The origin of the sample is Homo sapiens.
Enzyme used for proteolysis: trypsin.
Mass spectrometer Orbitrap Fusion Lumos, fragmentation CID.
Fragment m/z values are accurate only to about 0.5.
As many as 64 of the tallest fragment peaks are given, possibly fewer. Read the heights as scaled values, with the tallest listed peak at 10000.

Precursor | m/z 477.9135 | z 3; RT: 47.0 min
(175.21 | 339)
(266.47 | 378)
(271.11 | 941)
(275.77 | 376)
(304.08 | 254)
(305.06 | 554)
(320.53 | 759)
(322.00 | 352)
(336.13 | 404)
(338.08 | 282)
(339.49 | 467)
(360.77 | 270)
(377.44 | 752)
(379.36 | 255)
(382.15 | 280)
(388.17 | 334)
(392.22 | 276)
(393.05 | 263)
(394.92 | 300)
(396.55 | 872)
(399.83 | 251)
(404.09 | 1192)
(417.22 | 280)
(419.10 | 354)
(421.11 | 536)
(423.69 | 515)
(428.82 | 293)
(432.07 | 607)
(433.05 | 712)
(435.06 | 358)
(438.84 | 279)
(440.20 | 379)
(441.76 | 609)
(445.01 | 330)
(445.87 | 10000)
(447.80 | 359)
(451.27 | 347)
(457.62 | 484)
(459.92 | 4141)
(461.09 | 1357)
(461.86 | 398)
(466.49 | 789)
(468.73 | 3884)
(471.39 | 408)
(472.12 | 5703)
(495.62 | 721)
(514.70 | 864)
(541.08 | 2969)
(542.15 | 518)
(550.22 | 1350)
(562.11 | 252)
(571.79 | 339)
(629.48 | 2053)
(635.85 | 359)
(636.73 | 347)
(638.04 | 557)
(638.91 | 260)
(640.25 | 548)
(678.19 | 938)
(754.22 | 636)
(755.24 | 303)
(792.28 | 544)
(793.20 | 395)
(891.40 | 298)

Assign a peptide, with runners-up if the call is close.
[+304.2071]-SSAQNVHNDR 0.99

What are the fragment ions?
y_4 2+ 271.11
y_5 2+ 320.53
b_1 392.22
b_5 2+ 396.55
y_3 404.09
b_6 2+ 445.87
y_8-NH3 2+ or y_8-H2O 2+ 468.73
precursor-H2O 3+ 472.12
b_7 2+ 514.70
y_4 541.08
y_4 iso1 542.15
b_3 550.22
b_9 2+ 629.48
y_5 640.25
b_4 678.19
y_6 754.22
y_6 iso1 755.24
b_5 792.28
b_6 891.40

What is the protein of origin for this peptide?
Katanin p60 ATPase-containing subunit A1 (KATNA1, O75449), residues 139 to 148.

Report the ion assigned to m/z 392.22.
For m/z 392.22, the assignment is b_1: the first residue (S), charge 1+.